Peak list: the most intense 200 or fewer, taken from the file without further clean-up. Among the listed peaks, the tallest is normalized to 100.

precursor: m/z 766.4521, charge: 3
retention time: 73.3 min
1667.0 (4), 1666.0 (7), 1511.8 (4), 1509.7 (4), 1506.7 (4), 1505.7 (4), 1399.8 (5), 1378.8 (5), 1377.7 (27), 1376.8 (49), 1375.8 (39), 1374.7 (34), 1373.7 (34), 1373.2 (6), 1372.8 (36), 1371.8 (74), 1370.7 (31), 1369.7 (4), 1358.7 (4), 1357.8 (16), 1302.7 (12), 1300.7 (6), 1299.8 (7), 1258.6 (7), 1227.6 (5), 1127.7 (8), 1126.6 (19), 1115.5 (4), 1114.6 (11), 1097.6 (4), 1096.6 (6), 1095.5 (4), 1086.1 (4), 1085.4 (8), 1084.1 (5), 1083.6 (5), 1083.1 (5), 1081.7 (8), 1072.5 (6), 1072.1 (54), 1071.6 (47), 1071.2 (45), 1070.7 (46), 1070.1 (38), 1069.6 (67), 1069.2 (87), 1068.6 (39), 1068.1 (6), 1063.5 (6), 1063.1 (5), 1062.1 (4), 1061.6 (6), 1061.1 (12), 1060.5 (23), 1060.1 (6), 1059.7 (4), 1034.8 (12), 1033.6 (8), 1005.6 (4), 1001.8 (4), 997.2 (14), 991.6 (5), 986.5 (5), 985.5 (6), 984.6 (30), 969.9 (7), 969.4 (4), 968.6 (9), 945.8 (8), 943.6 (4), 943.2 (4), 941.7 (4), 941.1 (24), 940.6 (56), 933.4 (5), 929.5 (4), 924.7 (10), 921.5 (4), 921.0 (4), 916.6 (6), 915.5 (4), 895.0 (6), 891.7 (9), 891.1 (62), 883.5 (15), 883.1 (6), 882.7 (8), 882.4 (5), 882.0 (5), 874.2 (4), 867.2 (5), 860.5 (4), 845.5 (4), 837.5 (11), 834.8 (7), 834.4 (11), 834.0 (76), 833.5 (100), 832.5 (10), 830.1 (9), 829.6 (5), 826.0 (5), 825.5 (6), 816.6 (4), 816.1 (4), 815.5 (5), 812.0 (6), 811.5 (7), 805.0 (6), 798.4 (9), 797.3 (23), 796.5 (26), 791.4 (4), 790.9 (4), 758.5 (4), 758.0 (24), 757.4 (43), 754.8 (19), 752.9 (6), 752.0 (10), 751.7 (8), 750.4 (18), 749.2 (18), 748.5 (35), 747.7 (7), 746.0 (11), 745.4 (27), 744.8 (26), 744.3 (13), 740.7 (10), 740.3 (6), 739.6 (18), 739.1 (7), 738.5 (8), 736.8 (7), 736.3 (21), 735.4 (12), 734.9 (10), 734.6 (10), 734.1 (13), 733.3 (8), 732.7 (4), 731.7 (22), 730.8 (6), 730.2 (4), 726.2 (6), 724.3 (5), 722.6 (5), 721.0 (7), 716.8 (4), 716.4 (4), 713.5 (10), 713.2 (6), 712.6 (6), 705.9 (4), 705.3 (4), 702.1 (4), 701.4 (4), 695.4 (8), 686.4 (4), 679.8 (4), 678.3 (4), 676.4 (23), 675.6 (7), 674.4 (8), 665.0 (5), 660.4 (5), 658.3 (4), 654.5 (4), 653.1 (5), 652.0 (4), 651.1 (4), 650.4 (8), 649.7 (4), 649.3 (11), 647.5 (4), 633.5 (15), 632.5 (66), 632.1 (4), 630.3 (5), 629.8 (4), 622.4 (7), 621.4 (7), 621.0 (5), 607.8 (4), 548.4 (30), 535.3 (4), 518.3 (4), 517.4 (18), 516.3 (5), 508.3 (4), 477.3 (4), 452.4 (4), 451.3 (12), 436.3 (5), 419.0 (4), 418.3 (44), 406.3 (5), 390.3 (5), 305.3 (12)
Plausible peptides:
- (+304.21)-LVN(+0.98)GTSQSFIIRPQK(+304.21) [very strong, 98%]
PTMs: a TMTpro tag on the N-terminus, deamidation on N3 and a TMTpro tag on K15; Formula: C91[13C]14H175N23[15N]4O29; Monoisotopic mass: 2296.3400 Da; Matched intensity: 18%; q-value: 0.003; Protein match: Focal adhesion kinase 1 (PTK2, Q05397); Taxon: Homo sapiens; Stretches of unproven order: G4-T5, S6-Q7, S8-I10, P13-Q14
Matched peaks:
y12^2+	833.5
b3	632.5
y13^2+	891.1
y14^2+	940.6
b1	418.3
y3	676.4
y10^2+	754.8
b2	517.4
b3 isotope	633.5
y1	451.3
y4	832.5
y5	945.8
b11^2+	733.3
y12	1666.0
y1 isotope	452.4
b2 isotope	518.3
b7	1005.6
y12 isotope	1667.0

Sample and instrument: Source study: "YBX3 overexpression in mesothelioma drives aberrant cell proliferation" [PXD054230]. The sample material stems from Homo sapiens. The sample: material: cultured cells; mixed conditions: mesothelioma patient-derived cell lines 7T, 8T, 13T and healthy primary control cells. Protein digestion was performed with trypsin. Measured on Orbitrap Fusion Lumos (CID). Fragment masses are of low resolution, good to about 0.5 m/z.